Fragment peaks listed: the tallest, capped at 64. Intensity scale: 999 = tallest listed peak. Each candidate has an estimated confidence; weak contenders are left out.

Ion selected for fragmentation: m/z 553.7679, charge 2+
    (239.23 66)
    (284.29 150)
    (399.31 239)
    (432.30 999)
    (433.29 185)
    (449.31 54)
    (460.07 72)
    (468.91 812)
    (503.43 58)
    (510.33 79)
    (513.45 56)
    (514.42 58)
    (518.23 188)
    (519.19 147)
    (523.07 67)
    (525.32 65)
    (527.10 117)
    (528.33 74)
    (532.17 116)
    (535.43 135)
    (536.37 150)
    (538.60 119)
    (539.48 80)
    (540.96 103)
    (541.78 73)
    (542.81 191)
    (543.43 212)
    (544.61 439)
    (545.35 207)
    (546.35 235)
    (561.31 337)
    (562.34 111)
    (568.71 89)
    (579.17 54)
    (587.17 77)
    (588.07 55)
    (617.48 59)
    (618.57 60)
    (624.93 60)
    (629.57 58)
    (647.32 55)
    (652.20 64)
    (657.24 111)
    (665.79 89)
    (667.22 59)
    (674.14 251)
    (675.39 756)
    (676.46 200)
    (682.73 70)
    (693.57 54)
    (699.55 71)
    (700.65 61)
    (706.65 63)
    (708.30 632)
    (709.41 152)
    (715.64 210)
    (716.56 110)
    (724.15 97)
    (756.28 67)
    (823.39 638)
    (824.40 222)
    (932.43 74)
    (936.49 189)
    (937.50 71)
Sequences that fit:
1) GLLDFEPC[Carbamidomethyl]R [confident]
Modified residues: carbamidomethylation on C8 | Precursor mass error: -1.2 ppm | Matched intensity: 60% | Backbone bonds with an ion: 7 of 8 | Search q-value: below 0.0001 | Residues whose order the peaks leave open: P7-C8
Peak identities:
mz,ion
284.29,b3
399.31,b4
432.30,y3
433.29,y3 M+1
468.91,y7++
525.32,y8++
544.61,parent-H2O++
546.35,b5
561.31,y4
562.34,y4 M+1
675.39,b6
676.46,b6 M+1
708.30,y5
709.41,y5 M+1
823.39,y6
824.40,y6 M+1
932.43,b8
936.49,y7
937.50,y7 M+1

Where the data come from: Material from Magallana gigas was analysed. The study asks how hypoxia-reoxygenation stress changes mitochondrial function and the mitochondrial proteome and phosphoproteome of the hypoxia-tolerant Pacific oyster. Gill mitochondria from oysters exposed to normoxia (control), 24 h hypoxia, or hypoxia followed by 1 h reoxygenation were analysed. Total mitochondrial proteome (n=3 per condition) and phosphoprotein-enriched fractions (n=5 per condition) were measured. Conditions of this sample: material: gill mitochondria; extract: phosphoprotein-enriched mitochondrial proteins. Protein cleavage by trypsin. Fragment m/z values are accurate only to about 0.5.